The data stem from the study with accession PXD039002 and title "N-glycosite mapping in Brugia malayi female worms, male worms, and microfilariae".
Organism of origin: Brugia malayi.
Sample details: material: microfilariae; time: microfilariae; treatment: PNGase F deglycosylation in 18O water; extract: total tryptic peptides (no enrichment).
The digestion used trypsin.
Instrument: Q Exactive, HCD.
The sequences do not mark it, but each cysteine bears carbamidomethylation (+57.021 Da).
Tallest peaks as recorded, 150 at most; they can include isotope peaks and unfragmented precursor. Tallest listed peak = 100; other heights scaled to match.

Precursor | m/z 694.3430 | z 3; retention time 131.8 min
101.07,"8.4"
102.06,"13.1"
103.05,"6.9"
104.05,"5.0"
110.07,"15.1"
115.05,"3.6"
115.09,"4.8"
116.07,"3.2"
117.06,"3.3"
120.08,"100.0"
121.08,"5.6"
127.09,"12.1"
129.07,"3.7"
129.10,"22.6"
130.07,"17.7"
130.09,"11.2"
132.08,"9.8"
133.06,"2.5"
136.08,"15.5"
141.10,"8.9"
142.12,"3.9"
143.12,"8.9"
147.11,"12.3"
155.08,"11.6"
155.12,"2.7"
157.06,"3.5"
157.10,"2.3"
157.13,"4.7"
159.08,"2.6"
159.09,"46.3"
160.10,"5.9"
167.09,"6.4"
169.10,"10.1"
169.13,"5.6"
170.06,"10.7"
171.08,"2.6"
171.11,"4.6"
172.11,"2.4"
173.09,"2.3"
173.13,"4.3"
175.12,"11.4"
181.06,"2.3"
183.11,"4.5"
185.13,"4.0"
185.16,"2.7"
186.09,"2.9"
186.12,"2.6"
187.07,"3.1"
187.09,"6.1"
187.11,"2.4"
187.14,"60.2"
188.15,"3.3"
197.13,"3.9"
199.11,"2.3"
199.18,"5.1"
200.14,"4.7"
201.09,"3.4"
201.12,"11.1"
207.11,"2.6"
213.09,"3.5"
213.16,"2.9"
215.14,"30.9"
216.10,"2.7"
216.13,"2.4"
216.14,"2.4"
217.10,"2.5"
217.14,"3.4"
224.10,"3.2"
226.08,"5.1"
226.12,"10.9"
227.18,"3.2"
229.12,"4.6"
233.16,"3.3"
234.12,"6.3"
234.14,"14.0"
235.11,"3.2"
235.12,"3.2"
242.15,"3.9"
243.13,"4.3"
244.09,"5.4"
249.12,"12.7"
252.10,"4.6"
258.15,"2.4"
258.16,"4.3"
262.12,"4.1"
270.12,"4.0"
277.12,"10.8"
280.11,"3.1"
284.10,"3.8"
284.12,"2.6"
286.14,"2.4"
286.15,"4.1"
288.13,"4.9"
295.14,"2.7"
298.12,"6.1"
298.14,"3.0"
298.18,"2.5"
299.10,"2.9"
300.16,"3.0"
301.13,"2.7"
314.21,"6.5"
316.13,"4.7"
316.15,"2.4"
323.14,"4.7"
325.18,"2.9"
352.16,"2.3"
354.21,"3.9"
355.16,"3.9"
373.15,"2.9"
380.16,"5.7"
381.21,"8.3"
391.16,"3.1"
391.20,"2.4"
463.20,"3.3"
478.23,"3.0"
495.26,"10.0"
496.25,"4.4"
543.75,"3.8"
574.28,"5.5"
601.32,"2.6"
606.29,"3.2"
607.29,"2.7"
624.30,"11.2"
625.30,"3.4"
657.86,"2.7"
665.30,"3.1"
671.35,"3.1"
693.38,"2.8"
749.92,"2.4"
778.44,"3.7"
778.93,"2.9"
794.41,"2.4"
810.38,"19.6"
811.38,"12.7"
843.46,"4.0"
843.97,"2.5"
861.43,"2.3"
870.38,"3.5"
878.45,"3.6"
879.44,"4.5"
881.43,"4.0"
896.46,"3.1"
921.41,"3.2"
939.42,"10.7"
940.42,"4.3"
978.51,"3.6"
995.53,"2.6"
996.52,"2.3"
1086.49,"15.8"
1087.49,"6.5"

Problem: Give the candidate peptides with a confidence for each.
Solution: TIVWNGPAGVFEWENFSK [very strong]

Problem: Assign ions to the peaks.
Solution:
  147.11 y1 +K
  234.14 y2 +S
  381.21 y3 +F
  495.26 y4 +N
  624.30 y5 +E
  810.38 y6 +W
  939.42 y7 +E
  1086.49 y8 +F
  543.75 y8²⁺
  215.14 b2 +TI
  314.21 b3 +V
  671.35 b6 +WNG
  896.46 b9 +PAG
  995.53 b10 +V
  129.10 y1-H2O
  130.09 y1-NH3
  216.13 y2-H2O
  478.23 y4-NH3
  606.29 y5-H2O
  921.41 y7-H2O
  197.13 b2-H2O
  878.45 b9-H2O
  879.44 b9-NH3
  978.51 b10-NH3
  187.14 a2
  101.07 AG-CO internal
  127.09 GP-CO internal
  129.07 AG internal
  141.10 PA-CO internal
  155.08 GP internal
  157.10 GV internal
  169.10 PA internal
  185.16 IV-CO internal
  207.11 FS-CO internal
  213.16 IV internal
  216.10 EN-CO internal
  217.10 FS-H2O internal
  226.08 EN-H2O internal
  226.12 GPA internal
  234.12 NF-CO internal
  235.11 FS internal
  244.09 EN internal
  249.12 FE-CO internal
  258.16 VW-CO internal
  262.12 NF internal
  277.12 FE internal
  286.15 VW internal
  288.13 EW-CO internal
  298.12 EW-H2O internal
  301.13 WN internal
  316.13 EW internal
  325.18 PAGV internal
  373.15 ENF-H2O internal
  391.16 ENF internal
  463.20 FEW internal
  102.06 Imm-E
  120.08 Imm-F
  159.09 Imm-W
  121.08 Imm-F 13C
  160.10 Imm-W 13C
  188.15 a2 13C
  216.14 b2 13C
  496.25 y4 13C
  607.29 y5-H2O 13C
  625.30 y5 13C
  811.38 y6 13C
  940.42 y7 13C
  996.52 b10 13C
  1087.49 y8 13C

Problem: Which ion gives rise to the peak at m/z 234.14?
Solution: That's y2 at m/z 234.14, in other words the last 2 residues (SK), charge 1+.

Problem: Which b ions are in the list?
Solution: b2, b3, b6, b9 and b10.

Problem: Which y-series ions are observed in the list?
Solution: y1, y2, y3, y4, y5, y6, y7 and y8.

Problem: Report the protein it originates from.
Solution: Phosphoglycerate kinase (bma-pgk-1, A0A0H5S3P5), residues 331 to 348.